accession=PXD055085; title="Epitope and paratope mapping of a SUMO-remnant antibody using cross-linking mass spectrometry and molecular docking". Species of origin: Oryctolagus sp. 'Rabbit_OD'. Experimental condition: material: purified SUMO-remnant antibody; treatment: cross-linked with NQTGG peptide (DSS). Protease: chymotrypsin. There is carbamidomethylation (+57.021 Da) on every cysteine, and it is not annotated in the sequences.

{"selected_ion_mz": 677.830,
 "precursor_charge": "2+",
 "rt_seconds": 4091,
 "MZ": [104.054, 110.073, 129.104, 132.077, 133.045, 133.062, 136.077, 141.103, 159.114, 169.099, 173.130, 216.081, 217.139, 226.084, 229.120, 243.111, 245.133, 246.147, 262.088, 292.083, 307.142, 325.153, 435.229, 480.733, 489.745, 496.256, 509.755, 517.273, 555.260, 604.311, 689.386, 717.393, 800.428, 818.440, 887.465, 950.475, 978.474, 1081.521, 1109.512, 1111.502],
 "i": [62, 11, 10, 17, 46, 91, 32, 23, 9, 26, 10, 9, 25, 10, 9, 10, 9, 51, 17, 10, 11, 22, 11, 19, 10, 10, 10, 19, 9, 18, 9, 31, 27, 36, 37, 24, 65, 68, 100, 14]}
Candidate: SSRSVSLTCMIN (0.99)
Monoisotopic mass: 1353.6381 Da; Bonds covered: 7 of 11; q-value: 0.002; Measured neutral mass: 1353.645 Da
Peak identities: 104.05 -> immonium M, 133.05 -> immonium C(cam), 133.06 -> y1, 217.14 -> int. MI-CO, 229.12 -> y2-NH3, 245.13 -> int. MI, 246.15 -> y2, 262.09 -> int. TC, 292.08 -> int. CM, 480.73 -> b9-H2O^2, 489.75 -> b9^2, 517.27 -> b5, 555.26 -> b10^2, 604.31 -> b6, 717.39 -> b7, 800.43 -> b8-H2O, 818.44 -> b8, 950.48 -> a9, 978.47 -> b9, 1081.52 -> a10, 1109.51 -> b10